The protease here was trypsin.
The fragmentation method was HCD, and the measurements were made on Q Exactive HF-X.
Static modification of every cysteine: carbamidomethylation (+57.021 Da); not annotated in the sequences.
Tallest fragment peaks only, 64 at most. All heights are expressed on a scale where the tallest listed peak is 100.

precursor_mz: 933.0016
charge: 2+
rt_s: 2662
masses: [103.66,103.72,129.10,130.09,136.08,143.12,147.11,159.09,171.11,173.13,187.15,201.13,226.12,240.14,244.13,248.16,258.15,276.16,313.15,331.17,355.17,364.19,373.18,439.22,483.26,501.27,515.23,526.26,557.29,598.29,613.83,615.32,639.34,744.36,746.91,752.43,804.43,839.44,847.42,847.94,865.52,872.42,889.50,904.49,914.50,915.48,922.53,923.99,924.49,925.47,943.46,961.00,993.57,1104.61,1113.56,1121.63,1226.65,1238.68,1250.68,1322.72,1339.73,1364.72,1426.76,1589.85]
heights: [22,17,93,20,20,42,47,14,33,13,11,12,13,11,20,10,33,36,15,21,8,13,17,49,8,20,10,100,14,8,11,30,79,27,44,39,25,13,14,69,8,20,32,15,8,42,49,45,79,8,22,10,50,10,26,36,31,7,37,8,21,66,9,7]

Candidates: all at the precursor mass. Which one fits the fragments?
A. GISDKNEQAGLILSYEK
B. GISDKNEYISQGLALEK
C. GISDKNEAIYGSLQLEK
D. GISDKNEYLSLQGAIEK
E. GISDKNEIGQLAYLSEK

GISDKNEQAGLILSYEK, choice A. For the b and y ions, the match counts are 29 for A, 15 for B, 15 for C, 15 for D and 18 for E.

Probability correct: 99%
Marked peaks: 129.10 [y1-H2O+], 130.09 [y1-NH3+], 136.08 [immonium Y], 143.12 [a2+], 147.11 [y1+], 171.11 [b2+], 173.13 [int(IS-CO)], 201.13 [int(IS)], 240.14 [b3-H2O+], 244.13 [int(DK)], 258.15 [b3+], 276.16 [y2+], 313.15 [int(SDK-H2O)], 331.17 [int(SDK)], 355.17 [b4-H2O+], 364.19 [int(LSY)], 373.18 [b4+], 439.22 [y3+], 483.26 [b5-H2O+], 501.27 [b5+], 526.26 [y4+], 557.29 [b11++], 598.29 [b6-NH3+], 613.83 [b12++], 615.32 [b6+], 639.34 [y5+], 744.36 [b7+], 746.91 [y13++], 752.43 [y6+], 804.43 [y14++], 839.44 [y15-NH3++], 847.94 [y15++], 865.52 [y7+], 872.42 [b8+], 904.49 [y16++], 922.53 [y8+], 923.99 [parent-H2O++], 924.49 [parent-NH3++], 943.46 [b9+], 993.57 [y9+], 1104.61 [y10-NH3+], 1113.56 [b11+], 1121.63 [y10+], 1226.65 [b12+], 1250.68 [y11+], 1322.72 [b13-NH3+], 1339.73 [b13+], 1364.72 [y12+], 1426.76 [b14+], 1589.85 [b15+]